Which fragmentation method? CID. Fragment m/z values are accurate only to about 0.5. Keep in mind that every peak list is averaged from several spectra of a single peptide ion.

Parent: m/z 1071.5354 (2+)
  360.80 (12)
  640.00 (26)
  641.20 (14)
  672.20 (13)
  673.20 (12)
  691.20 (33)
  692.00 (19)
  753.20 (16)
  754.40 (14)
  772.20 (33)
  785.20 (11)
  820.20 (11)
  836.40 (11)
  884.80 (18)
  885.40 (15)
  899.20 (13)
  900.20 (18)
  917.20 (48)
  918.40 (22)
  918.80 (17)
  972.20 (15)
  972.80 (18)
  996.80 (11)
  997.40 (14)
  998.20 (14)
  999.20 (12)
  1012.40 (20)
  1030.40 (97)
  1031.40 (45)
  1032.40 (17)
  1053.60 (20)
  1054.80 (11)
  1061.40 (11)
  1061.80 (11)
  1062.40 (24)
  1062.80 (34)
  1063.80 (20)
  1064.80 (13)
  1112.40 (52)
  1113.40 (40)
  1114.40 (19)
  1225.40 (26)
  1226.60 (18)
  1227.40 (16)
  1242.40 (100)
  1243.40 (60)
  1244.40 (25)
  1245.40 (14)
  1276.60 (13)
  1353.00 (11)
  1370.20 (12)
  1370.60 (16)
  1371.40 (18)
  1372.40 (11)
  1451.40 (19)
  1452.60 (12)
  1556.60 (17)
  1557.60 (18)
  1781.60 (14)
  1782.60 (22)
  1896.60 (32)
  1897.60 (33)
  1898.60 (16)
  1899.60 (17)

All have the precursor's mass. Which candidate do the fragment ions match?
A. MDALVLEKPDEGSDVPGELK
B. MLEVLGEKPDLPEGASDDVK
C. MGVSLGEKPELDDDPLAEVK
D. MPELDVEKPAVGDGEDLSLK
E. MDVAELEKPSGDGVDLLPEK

Candidate B.

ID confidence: secure, 99%
Fragment annotation:
360.80 → y3
691.20 → y7
772.20 → b7
820.20 → y8
884.80 → y17^2
899.20 → y9-18
900.20 → b8
917.20 → y9
997.40 → b9
1012.40 → y10-18
1030.40 → y10
1031.40 → y10 M+1
1062.80 → prec-18^2
1112.40 → b10
1113.40 → b10 M+1
1225.40 → b11
1226.60 → b11 M+1
1242.40 → y12
1243.40 → y12 M+1
1370.60 → y13
1451.40 → b13
1452.60 → b13 M+1
1556.60 → y15
1557.60 → y15 M+1
1781.60 → b17
1896.60 → b18